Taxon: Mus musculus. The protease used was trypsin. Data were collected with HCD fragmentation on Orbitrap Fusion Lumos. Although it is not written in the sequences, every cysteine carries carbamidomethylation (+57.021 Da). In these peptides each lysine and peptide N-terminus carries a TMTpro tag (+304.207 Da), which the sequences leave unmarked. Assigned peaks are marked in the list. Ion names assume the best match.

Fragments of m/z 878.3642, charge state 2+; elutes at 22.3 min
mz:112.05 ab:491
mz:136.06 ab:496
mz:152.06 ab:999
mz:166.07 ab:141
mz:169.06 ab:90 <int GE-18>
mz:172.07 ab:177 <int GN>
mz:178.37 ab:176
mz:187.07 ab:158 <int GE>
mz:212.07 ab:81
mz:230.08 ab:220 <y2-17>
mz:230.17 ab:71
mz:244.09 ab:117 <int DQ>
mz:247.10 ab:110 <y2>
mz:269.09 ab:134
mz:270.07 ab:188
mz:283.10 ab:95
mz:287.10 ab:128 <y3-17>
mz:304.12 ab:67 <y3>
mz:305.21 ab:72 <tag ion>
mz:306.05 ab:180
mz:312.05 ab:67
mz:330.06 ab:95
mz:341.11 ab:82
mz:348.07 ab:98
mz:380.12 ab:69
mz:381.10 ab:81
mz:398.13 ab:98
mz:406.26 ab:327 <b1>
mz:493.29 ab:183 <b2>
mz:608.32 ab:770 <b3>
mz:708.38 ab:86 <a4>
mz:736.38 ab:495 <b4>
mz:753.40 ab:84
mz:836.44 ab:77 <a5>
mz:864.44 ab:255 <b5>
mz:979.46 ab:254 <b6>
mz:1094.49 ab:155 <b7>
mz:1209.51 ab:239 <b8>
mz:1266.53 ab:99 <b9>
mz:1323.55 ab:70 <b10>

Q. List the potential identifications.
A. TSDQQDDDGGEGNN [high, 99%]

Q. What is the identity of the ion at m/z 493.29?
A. Ion: b2. m/z: 493.29. Corresponds to the first 2 residues (TS), charge 1+.